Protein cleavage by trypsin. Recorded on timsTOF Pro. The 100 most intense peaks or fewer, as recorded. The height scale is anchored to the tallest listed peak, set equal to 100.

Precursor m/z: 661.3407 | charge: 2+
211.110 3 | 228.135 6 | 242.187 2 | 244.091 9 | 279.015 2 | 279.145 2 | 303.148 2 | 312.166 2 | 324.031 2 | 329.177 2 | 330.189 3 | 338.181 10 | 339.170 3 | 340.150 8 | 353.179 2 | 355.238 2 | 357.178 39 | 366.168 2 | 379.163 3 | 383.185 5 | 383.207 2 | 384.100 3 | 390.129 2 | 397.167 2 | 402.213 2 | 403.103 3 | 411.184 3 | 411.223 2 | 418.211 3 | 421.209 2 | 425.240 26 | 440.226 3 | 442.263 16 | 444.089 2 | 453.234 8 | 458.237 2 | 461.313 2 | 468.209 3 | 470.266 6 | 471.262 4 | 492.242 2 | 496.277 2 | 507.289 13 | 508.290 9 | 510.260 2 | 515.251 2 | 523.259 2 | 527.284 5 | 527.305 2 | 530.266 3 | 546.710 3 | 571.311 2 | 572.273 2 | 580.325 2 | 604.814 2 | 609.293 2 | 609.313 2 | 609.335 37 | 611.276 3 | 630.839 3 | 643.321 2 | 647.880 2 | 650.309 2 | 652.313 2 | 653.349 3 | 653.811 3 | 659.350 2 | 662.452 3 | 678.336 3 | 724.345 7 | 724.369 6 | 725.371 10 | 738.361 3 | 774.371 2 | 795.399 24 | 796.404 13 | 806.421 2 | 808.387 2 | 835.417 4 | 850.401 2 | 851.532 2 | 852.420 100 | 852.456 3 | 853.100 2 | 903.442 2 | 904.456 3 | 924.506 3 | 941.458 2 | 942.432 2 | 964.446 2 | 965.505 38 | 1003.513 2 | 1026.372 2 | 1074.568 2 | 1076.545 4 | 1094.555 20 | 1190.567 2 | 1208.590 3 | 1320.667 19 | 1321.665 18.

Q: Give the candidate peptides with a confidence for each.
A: LNELGADTAVYR - secure

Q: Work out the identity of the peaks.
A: y8 at 852.420; b3 at 357.178; y9 at 965.505; y5 at 609.335; y7 at 795.399; y10 at 1094.555; y7 13C at 796.404; y2 at 338.181; int NE at 244.091; b3-17 at 340.150; b4-17 at 453.234; y6 at 724.369; b4 at 470.266; b2 at 228.135; b5 at 527.284; y10-18 at 1076.545; y11 at 1208.590; b2-17 at 211.110; b3-18 at 339.170; a3 at 329.177; b5-17 at 510.260; y11-18 at 1190.567

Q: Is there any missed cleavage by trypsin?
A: No, none.